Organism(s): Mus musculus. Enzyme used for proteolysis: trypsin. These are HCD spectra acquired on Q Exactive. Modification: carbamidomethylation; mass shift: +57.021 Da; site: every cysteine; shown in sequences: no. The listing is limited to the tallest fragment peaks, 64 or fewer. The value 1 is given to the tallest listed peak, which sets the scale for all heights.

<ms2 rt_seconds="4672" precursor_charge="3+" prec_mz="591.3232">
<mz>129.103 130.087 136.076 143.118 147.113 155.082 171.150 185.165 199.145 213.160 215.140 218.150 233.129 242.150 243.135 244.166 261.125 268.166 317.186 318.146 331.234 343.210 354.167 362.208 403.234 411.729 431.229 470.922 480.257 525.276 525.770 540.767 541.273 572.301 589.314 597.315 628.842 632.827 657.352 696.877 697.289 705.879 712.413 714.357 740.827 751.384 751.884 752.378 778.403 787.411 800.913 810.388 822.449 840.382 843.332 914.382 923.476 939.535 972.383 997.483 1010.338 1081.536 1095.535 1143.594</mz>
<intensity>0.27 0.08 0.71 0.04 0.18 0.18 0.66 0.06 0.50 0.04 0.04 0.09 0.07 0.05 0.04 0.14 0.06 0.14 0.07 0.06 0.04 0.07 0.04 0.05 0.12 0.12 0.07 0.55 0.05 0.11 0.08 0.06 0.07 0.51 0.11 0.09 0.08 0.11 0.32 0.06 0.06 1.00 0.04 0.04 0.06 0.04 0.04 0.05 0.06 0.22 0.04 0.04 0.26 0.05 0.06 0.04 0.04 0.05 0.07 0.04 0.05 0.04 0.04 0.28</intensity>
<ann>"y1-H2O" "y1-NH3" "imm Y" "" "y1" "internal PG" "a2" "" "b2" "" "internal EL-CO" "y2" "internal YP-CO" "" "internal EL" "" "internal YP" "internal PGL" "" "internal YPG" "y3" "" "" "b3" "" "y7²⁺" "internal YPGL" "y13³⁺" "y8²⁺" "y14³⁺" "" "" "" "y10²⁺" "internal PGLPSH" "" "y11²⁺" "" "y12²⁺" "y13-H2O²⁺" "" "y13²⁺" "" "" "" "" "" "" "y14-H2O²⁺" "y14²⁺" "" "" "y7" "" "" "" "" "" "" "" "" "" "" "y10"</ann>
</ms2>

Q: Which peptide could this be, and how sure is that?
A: VVYPGLPSHPQHELAK (high)